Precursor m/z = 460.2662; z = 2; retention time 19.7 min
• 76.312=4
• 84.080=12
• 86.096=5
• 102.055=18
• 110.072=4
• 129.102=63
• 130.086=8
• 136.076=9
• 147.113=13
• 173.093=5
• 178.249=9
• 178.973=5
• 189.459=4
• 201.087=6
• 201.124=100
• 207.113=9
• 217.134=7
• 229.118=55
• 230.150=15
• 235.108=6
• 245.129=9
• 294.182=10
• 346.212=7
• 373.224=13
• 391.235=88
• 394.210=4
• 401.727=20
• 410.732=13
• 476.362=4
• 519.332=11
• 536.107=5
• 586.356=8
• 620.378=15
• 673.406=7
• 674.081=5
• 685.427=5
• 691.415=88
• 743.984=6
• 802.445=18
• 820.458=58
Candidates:
1) VEATKPFK: 0.99
Elemental formula: C43H70N10O12 | Share of listed intensity explained: 87% | Backbone bonds with an ion: 7 of 7 | Measured neutral mass: 918.518 Da | Residues the ladder does not order: none
Fragment annotation:
y1	147.113
y2	294.182
y3	391.235
y4	519.332
y5	620.378
y6	691.415
y6 2+	346.212
y7	820.458
y7 2+	410.732
b2	229.118
y1-H2O	129.102
y1-NH3	130.086
y3-H2O	373.224
y6-H2O	673.406
y7-H2O	802.445
y7-H2O 2+	401.727
a2	201.124
internal AT	173.093
internal EA	201.087
internal PF-CO	217.134
internal TK	230.150
internal PF	245.129
immonium K-NH3	84.080
immonium E	102.055

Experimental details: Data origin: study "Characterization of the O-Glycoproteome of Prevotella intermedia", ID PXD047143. Sample source (organism): Prevotella intermedia ATCC 25611 = DSM 20706. Conditions of this sample: strain: ATCC 25611. Proteins were subjected to digestion with trypsin. Acquired on Orbitrap Fusion Lumos.